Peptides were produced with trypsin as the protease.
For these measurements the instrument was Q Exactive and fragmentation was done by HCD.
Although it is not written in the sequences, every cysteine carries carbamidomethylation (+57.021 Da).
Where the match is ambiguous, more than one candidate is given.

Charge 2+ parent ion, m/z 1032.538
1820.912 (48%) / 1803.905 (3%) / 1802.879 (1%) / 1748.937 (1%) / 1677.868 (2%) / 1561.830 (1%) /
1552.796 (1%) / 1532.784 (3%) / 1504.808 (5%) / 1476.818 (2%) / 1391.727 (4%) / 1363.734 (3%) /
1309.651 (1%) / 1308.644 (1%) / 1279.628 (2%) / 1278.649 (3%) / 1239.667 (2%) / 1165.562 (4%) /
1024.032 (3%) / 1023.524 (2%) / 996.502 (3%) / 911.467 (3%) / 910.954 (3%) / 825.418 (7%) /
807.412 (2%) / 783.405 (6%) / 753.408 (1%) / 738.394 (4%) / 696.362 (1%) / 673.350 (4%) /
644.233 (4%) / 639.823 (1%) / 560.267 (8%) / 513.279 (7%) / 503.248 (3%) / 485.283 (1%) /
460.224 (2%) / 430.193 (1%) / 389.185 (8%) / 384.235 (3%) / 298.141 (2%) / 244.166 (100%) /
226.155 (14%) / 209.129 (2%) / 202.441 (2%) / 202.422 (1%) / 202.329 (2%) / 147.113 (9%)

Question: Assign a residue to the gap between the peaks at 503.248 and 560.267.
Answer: Subtraction gives 57.019, which matches the residue mass of glycine (G) (57.021).

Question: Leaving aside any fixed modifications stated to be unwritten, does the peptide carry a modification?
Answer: No, none.

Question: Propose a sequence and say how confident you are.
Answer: LNREPGASPGGELLLGGSDPK 99%

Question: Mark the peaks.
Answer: y1 (147.11); y2 (244.17); y5 (503.25); y6 (560.27); y7 (673.35); y13 (1239.67); b3 (384.24); b4 (513.28); b7 (738.39); b8 (825.42); b12 (1165.56); b13 (1278.65); b13^2 (639.82); b14 (1391.73); b14^2 (696.36); b15 (1504.81); b16 (1561.83); b19 (1820.91); b19^2 (910.95); y2-H2O (226.16); y14-NH3 (1309.65); b8-H2O (807.41); b19-NH3 (1803.91); a4 (485.28); a14 (1363.73); a15 (1476.82); precursor-H2O^2 (1023.52); precursor-NH3^2 (1024.03)

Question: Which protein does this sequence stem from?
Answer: Peptidase A1 domain-containing protein (NEMVEDRAFT_v1g81470, A7RH56), residues 194 to 214.

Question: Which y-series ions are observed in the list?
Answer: y1, y2, y5, y6, y7 and y13.

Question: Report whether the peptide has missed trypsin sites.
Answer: The count is 1, after R3.